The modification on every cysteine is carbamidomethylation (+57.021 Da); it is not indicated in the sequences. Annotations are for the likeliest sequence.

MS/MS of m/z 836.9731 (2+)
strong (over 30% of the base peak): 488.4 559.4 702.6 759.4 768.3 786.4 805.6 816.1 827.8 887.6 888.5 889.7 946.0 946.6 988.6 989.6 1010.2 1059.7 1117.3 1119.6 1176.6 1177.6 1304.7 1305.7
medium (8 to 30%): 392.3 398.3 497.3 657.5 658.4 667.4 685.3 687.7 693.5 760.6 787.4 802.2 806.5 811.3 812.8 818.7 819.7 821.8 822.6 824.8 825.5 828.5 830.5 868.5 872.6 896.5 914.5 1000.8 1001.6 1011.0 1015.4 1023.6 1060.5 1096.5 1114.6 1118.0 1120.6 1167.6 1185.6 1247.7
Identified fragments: 488.4 y4 | 559.4 y5 | 658.4 y6 | 759.4 y7 | 830.5 y8 | 887.6 y9 | 988.6 y10 | 1119.6 y11 | 1176.6 y12 | 1247.7 y13 | 1304.7 y14 | 702.6 y15^2+ | 497.3 b6 | 685.3 b8 | 786.4 b9 | 914.5 b11 | 1015.4 b12 | 1114.6 b13 | 1185.6 b14 | 667.4 b8-18 | 896.5 b11-18 | 1096.5 b13-18 | 1167.6 b14-18 | 398.3 a5 | 657.5 a8 | 827.8 precursor-18^2+ | 760.6 y7 isotope | 787.4 b9 isotope | 888.5 y9 isotope | 989.6 y10 isotope | 1120.6 y11 isotope | 1177.6 y12 isotope | 1305.7 y14 isotope
Top candidate: VGIVGAGMTGATVASLLR - 0.99
Modifications: none; Elemental formula: C72H129N21O22S; Monoisotopic mass: 1671.9342 Da; Error: -1.5 ppm; Share of listed intensity explained: 56%; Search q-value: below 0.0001; Measured neutral mass: 1671.932 Da; Order not shown by the fragments: V1-I3, S15-R18

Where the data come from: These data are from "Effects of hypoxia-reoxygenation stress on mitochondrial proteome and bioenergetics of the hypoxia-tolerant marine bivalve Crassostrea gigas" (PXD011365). Origin (species): Magallana gigas. Recorded for this sample: material: gill mitochondria; extract: phosphoprotein-enriched mitochondrial proteins. Digestion enzyme: trypsin. MS2 resolution: low (0.5 m/z tolerance).